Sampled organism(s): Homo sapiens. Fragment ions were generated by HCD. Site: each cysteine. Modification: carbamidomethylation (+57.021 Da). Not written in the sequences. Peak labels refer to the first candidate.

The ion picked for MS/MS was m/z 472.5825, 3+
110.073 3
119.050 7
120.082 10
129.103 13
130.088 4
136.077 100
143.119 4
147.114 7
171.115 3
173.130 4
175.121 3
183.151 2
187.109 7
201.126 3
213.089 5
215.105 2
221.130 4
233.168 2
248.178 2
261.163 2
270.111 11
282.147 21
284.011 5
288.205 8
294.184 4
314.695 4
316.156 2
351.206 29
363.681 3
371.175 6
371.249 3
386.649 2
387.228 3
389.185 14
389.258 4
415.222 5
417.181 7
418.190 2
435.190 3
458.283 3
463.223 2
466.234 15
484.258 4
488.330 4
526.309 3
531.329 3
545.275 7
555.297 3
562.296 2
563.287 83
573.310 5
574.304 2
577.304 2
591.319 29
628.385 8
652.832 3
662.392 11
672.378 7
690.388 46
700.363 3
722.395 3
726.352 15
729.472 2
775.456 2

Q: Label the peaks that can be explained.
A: y1 (147.114); y2 (294.184); y3 (351.206); y4 (466.234); y5 (563.287); y5^2 (282.147); y6 (726.352); y6^2 (363.681); b3 (389.258); b5 (591.319); b6 (690.388); y1-H2O (129.103); y1-NH3 (130.088); y5-H2O (545.275); b3-H2O (371.249); b4-H2O (458.283); b5-H2O (573.310); b6-H2O (672.378); a2 (248.178); a6 (662.392); int. LS-CO (173.130); int. DV-CO (187.109); int. LS (201.126); int. PD (213.089); int. DV (215.105); int. FL-CO (233.168); int. FL (261.163); int. PDG (270.111); int. LSD (316.156); int. LSDV (415.222); int. PDGF (417.181); int. FLSD (463.223); Imm-F (120.082); Imm-Y (136.077)

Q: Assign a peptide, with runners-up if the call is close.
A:
* KFLSDVYPDGFK (confidence 0.99)

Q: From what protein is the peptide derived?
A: Propionyl-CoA carboxylase alpha chain, mitochondrial (PCCA, P05165), residues 502 to 513.